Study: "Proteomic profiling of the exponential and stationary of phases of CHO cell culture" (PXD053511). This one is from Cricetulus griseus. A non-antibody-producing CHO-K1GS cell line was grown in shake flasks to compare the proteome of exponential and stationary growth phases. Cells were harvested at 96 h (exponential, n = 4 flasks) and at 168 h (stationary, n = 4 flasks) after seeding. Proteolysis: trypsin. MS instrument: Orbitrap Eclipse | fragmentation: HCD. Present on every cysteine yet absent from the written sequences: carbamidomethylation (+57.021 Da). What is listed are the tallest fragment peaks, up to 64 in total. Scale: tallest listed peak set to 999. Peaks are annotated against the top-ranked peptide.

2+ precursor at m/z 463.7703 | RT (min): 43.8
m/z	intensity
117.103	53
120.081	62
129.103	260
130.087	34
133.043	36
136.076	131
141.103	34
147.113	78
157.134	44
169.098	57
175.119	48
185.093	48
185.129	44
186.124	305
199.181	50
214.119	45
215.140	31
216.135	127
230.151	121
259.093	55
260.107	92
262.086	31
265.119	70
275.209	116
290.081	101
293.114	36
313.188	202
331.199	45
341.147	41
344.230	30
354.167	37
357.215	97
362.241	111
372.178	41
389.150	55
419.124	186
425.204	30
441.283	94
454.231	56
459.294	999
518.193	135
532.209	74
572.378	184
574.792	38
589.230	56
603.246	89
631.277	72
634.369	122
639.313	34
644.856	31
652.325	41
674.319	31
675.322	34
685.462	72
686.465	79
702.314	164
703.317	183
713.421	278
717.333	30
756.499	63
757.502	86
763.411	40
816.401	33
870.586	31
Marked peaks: {"y1-H2O": 129.103, "y1-NH3": 130.087, "y1": 147.113, "a2": 186.124, "b2": 214.119, "y6^2+": 357.215, "y6": 713.421, "b7-NH3": 763.411}
Rank 1: NVPENLLK 0.50
Looks chimeric with: VCEEIAIIPSKK, 3+, precursor 462.93. Ions: b2 260.107, y2 275.209, y3 362.241, b3 389.150, y4 459.294, b4 518.193, y5 572.378, b5 631.277, y6 685.462, b6 702.314, y7 756.499